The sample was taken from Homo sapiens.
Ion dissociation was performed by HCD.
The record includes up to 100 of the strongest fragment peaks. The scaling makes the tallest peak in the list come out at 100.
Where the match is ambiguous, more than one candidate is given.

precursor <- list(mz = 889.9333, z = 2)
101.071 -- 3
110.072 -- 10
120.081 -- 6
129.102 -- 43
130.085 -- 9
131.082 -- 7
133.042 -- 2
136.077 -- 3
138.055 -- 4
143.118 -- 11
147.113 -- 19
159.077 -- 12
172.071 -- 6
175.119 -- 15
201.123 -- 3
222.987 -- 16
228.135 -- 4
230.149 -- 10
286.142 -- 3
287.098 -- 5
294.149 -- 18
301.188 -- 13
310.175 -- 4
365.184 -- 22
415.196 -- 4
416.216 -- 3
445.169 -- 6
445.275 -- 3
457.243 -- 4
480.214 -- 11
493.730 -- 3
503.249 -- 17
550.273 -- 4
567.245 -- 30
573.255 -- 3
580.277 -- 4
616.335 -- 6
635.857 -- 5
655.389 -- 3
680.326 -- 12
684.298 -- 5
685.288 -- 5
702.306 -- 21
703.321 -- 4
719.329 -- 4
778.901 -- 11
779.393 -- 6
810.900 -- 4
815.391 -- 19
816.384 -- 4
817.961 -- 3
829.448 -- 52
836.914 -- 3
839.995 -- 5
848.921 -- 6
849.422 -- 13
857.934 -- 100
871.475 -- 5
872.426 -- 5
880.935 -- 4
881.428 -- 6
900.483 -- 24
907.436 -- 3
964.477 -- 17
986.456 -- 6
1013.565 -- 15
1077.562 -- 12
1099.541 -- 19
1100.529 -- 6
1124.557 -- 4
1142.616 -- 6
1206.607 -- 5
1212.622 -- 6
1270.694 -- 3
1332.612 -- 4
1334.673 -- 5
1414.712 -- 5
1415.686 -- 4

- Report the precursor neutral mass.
  Neutral mass = 2 × (m/z − 1.00728) = 1777.852 Da.

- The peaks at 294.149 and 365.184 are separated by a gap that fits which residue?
  It works out to 71.035, which fits alanine (A) (residue mass 71.037).

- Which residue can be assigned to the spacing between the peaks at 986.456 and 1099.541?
  Between the peaks lies a gap of 113.085, matching leucine or isoleucine (L/I), for which the residue mass is 113.084.

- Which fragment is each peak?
  - y1-H2O, 129.102
- y1-NH3, 130.085
- a2, 131.082
- y1, 147.113
- b2, 159.077
- y2-CH4SO, 230.149
- internal-NGD, 287.098
- y2, 294.149
- y3-CH4SO, 301.188
- y3, 365.184
- internal-NGDK, 415.196
- y4-CH4SO, 416.216
- b5, 445.169
- y4, 480.214
- b10^2+, 493.730
- y5-CH4SO, 503.249
- b11^2+, 550.273
- y5, 567.245
- y6-CH4SO, 616.335
- y6, 680.326
- b7-H2O, 684.298
- b7, 702.306
- y15-CH4SO^2+, 778.901
- y15^2+, 810.900
- b8, 815.391
- parent-CH4SO^2+, 857.934
- parent-H2O^2+, 880.935
- parent-NH3^2+, 881.428
- y9-CH4SO, 900.483
- y9, 964.477
- b10, 986.456
- y10-CH4SO, 1013.565
- y10, 1077.562
- b11, 1099.541
- y11, 1206.607
- b12, 1212.622
- y12-CH4SO, 1270.694

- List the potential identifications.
    SANGDKEIGNIISDAM[+15.9949]K (near certain, 99%)

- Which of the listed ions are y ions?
  y1, y2, y3, y4, y5, y6, y9, y10, y11 and y15.

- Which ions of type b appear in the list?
  b2, b5, b7, b8, b10, b11 and b12.

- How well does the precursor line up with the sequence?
  Calculated m/z 889.9331 implies an error of +0.2 ppm.